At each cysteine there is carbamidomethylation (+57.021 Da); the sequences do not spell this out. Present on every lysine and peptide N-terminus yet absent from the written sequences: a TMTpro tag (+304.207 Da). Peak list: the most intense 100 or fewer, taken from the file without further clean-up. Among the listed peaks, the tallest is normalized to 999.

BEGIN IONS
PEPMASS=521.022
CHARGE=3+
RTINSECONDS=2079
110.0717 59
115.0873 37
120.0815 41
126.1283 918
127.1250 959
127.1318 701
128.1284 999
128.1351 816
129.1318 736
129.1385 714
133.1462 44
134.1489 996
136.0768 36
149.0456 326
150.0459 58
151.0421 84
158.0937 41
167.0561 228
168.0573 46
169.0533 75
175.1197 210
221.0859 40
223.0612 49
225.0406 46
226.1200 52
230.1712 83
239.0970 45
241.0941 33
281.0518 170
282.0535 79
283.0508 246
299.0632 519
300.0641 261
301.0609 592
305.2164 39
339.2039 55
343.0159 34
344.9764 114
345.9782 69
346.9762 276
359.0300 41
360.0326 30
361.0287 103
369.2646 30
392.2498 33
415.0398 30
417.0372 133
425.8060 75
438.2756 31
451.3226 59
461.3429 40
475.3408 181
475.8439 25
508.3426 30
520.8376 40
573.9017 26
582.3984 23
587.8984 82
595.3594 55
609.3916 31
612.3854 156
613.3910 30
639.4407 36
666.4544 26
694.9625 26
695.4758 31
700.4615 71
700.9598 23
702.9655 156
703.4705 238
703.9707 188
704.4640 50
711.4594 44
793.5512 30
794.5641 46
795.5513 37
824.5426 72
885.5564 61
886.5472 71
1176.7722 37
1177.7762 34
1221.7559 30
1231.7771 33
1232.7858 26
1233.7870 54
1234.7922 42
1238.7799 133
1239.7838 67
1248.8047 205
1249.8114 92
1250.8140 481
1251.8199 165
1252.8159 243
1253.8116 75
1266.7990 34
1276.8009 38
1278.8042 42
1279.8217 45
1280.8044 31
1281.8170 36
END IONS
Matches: {"KLVPQLVR": "highly likely"}
Calculated mass: 1560.0372 Da; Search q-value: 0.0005; Organism: Mus musculus; Observed mass: 1560.044 Da
Fragment annotation: 175.1197 y1, 612.3854 y5, 711.4594 y6, 824.5426 y7, 369.2646 b1^2, 425.8060 b2^2, 475.3408 b3^2, 587.8984 b5^2, 158.0937 y1-NH3, 595.3594 y5-NH3, 305.2164 whole tag, 126.1283 reporter, 127.1250 reporter, 127.1318 reporter, 128.1284 reporter, 128.1351 reporter, 129.1318 reporter, 129.1385 reporter, 133.1462 reporter, 134.1489 reporter, 475.8439 b3^2 iso1, 613.3910 y5 iso1

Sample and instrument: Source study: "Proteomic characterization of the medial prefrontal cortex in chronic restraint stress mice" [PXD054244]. Sampled organism(s): Mus musculus. Conditions of this sample: material: medial prefrontal cortex. The proteins were cleaved with trypsin. Acquisition was done on Orbitrap Fusion Lumos.